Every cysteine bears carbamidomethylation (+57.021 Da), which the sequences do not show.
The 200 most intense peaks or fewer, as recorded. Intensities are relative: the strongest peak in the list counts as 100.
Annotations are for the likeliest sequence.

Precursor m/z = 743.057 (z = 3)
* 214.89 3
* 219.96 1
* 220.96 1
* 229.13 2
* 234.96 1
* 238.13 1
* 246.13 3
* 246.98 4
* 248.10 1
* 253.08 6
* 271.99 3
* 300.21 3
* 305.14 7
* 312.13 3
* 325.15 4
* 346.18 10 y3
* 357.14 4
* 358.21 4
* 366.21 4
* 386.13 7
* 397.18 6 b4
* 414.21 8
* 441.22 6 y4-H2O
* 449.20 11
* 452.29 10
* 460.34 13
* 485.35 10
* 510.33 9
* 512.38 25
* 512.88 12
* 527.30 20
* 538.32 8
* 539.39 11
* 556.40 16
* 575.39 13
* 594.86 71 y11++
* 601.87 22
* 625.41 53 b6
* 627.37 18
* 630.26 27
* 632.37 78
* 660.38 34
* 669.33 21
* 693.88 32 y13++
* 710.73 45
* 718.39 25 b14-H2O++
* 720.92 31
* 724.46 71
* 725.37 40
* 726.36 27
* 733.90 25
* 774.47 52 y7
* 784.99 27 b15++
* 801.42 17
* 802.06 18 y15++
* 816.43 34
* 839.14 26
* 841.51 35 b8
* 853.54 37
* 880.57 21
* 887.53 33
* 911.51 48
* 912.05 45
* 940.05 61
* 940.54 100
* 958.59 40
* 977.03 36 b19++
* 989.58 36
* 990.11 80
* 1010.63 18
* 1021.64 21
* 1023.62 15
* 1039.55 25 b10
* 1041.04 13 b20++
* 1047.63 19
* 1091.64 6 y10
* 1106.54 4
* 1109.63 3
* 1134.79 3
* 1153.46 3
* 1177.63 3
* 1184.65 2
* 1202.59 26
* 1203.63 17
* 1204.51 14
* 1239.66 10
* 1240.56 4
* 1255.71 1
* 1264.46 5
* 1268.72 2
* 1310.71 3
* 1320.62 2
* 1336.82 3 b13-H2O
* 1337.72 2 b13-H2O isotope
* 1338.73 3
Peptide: IALVEVSEPTPMSVDAELAQK (0.90)
PTMs: none
Monoisotopic mass: 2226.1454 Da
From protein: Uncharacterized protein (BAE27_11015, A0A1E7YL00)
Residues: 69-89

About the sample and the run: The sample derives from Acidithiobacillus caldus. The sample: material: planktonic cells. Proteins were proteolysed with trypsin. Mass spectrometer: LTQ Orbitrap Elite. Fragment tolerance: 0.5 m/z.